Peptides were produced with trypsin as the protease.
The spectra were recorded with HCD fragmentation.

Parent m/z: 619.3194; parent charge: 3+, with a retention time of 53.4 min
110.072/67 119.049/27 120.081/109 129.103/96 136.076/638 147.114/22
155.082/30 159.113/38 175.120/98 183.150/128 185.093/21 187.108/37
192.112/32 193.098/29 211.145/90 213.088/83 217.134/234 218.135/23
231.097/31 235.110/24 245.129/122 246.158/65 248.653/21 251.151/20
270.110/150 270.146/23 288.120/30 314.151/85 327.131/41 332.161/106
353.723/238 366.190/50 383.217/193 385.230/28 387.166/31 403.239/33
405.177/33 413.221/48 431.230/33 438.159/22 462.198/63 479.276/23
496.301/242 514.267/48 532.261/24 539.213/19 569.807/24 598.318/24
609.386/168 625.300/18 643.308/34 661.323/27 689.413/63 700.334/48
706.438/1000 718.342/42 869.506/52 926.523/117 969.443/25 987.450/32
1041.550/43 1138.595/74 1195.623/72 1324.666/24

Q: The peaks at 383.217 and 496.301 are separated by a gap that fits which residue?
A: The residue mass of leucine or isoleucine (L/I) is 113.084, which matches the gap of 113.084.

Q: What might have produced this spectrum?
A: PFSVTEGPDGYPLIHAR
Match confidence: near certain
Other candidates: -

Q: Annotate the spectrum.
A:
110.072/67 [Imm-H] 119.049/27 [none] 120.081/109 [Imm-F] 129.103/96 [none] 136.076/638 [Imm-Y] 147.114/22 [none]
155.082/30 [internal GP] 159.113/38 [internal SV-CO] 175.120/98 [y1] 183.150/128 [internal PL-CO] 185.093/21 [internal PD-CO] 187.108/37 [internal SV]
192.112/32 [y3 2+] 193.098/29 [none] 211.145/90 [internal PL] 213.088/83 [internal PD] 217.134/234 [a2] 218.135/23 [none]
231.097/31 [internal TE] 235.110/24 [internal FS] 245.129/122 [b2] 246.158/65 [y2] 248.653/21 [y4 2+] 251.151/20 [internal IH]
270.110/150 [internal GPD] 270.146/23 [none] 288.120/30 [internal TEG] 314.151/85 [b3-H2O] 327.131/41 [internal GPDG] 332.161/106 [b3]
353.723/238 [y6 2+] 366.190/50 [y3-NH3] 383.217/193 [y3] 385.230/28 [none] 387.166/31 [none] 403.239/33 [none]
405.177/33 [none] 413.221/48 [b4-H2O] 431.230/33 [b4] 438.159/22 [none] 462.198/63 [none] 479.276/23 [y4-NH3]
496.301/242 [y4] 514.267/48 [b5-H2O] 532.261/24 [none] 539.213/19 [none] 569.807/24 [y10 2+] 598.318/24 [y11 2+]
609.386/168 [y5] 625.300/18 [none] 643.308/34 [b6-H2O] 661.323/27 [b6] 689.413/63 [y6-NH3] 700.334/48 [b7-H2O]
706.438/1000 [y6] 718.342/42 [b7] 869.506/52 [y7] 926.523/117 [y8] 969.443/25 [b10-H2O] 987.450/32 [b10]
1041.550/43 [y9] 1138.595/74 [y10] 1195.623/72 [y11] 1324.666/24 [y12]

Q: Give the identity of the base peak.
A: The peak at m/z 706.438 belongs to y6, i.e. the last 6 residues (PLIHAR), charge 1+.

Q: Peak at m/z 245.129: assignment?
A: m/z 245.129 represents b2, namely the first 2 residues (PF), charge 1+.

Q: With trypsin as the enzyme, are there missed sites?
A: No missed sites.

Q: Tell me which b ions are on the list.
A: b2, b3, b4, b6, b7 and b10.